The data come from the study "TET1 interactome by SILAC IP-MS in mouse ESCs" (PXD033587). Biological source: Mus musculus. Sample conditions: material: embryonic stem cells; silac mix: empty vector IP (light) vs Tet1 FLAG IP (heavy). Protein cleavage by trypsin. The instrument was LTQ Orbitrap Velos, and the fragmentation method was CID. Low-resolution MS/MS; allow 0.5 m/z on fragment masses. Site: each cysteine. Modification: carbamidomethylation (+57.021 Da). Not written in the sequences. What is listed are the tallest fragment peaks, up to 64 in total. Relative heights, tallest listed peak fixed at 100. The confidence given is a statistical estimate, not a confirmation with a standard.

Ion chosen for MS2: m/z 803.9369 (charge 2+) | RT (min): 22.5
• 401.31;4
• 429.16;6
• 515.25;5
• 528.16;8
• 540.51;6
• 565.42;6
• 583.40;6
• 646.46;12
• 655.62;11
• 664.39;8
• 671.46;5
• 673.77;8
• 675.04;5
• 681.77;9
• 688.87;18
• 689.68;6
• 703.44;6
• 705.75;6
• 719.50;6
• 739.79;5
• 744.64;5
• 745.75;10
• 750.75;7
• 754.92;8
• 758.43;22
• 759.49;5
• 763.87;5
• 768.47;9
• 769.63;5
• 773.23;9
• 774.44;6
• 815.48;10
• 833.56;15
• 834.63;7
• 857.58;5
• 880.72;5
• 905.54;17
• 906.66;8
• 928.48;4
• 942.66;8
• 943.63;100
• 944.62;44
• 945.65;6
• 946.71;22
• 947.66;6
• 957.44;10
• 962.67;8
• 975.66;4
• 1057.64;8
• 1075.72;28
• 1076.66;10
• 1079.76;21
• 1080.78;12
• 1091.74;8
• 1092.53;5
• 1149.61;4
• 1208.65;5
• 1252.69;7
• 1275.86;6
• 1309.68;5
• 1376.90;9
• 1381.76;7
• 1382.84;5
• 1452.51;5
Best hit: TETSIELNK(+8)LDEAK(+8)
Est. probability: 99%
Intensity explained: 27%
Bond coverage: 9 of 13
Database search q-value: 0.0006
From protein: Telomere-associated protein RIF1 (Rif1, Q6PR54)
Residues: 2035-2048
Observed mass: 1605.859 Da
Order not fixed by the main ion series: T1-E2, S4-I5, L10-D11, A13-K14
Assignments: 583.40 [y5]; 719.50 [y6 +K(+8)]; 833.56 [y7 +N]; 946.71 [y8 +L]; 1075.72 [y9 +E]; 1275.86 [y11 +SI]; 1376.90 [y12 +T]; 688.87 [y12^2+]; 1252.69 [b11]; 1381.76 [b12 +E]; 565.42 [y5-H2O]; 815.48 [y7-H2O]; 1057.64 [y9-H2O]; 401.31 [b4-H2O]; 834.63 [y7 13C]; 947.66 [y8 13C]; 1076.66 [y9 13C]; 1382.84 [b12 13C]